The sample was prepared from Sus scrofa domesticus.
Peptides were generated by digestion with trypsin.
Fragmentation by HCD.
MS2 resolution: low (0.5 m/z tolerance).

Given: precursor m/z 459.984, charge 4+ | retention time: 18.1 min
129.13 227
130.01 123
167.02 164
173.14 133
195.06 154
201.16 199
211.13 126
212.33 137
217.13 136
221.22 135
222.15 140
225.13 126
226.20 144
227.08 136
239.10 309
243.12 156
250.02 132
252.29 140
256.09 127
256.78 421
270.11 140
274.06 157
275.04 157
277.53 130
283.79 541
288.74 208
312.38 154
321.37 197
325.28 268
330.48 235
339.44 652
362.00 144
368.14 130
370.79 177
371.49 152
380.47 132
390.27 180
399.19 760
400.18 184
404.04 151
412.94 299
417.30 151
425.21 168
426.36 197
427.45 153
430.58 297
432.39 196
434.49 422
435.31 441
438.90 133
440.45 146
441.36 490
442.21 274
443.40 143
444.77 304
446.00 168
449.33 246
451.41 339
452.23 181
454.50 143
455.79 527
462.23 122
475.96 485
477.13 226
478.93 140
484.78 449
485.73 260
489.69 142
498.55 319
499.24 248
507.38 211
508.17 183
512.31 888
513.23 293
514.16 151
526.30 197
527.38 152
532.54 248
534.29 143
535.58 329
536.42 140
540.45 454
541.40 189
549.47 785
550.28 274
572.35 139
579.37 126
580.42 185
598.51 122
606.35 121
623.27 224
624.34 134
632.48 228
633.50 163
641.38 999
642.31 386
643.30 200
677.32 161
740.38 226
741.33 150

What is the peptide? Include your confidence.
1. THRGPQFGSEVELRHS (0.99)

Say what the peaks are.
ion	m/z
a2	211.13
y2-H2O	225.13
b2	239.10
y2	243.12
y4++	256.78
b6++	339.44
y3	399.19
y3 M+1	400.18
y7++ or b4-NH3	435.31
b8++	441.36
parent-H2O++++	455.79
y8++	478.93
b9++	484.78
y9++	507.38
y4	512.31
y4 M+1	513.23
b10++	549.47
y5	641.38
y5 M+1	642.31
b6	677.32
y6	740.38